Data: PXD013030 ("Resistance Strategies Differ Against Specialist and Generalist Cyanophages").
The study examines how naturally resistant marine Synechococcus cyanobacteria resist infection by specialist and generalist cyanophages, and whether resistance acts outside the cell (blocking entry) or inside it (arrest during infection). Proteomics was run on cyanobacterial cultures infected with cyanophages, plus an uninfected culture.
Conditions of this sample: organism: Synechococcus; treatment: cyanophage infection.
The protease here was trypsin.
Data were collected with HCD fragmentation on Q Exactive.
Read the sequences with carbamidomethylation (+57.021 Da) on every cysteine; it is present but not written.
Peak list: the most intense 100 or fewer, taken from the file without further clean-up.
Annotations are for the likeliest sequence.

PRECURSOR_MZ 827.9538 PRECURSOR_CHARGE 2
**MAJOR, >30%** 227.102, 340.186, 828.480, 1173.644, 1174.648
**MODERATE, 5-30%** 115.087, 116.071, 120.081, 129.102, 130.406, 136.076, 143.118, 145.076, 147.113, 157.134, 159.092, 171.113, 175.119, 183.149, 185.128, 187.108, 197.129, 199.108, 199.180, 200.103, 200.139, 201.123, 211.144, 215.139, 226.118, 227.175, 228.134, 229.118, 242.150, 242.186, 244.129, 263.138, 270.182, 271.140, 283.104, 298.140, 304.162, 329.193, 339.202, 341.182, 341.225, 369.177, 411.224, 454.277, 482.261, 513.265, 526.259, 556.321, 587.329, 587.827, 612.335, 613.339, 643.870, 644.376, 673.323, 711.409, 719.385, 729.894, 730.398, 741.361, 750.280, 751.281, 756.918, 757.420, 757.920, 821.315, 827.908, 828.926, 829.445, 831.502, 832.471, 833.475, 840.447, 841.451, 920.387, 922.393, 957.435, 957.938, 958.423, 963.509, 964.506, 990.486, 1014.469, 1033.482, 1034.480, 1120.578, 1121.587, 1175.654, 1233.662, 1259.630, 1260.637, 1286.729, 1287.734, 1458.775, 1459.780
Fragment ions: 115.09 = a2, 136.08 = immonium Y, 175.12 = y1, 298.14 = int. APE, 329.19 = y3, 340.19 = int. PEL, 341.18 = a4, 369.18 = b4, 411.22 = int. APEL, 482.26 = b5, 556.32 = y5, 587.33 = y10²⁺, 587.83 = y10²⁺ iso1, 643.87 = y11²⁺, 644.38 = y11²⁺ iso1, 719.39 = y6, 756.92 = y13²⁺, 757.42 = y13²⁺ iso1, 757.92 = y13²⁺ iso2, 832.47 = y7, 833.48 = y7 iso1, 963.51 = y8, 964.51 = y8 iso1, 1173.64 = y10, 1174.65 = y10 iso1, 1175.65 = y10 iso2, 1286.73 = y11, 1287.73 = y11 iso1
Match: AAPELPLMLYNIPGR
Confidence: high, 99%
Modified residues: none | Share of listed intensity explained: 41% | Peptide ends: one end was not made by the enzyme | Residues the ladder does not order: P3-E4, P6-L7, N11-I12, P13-G14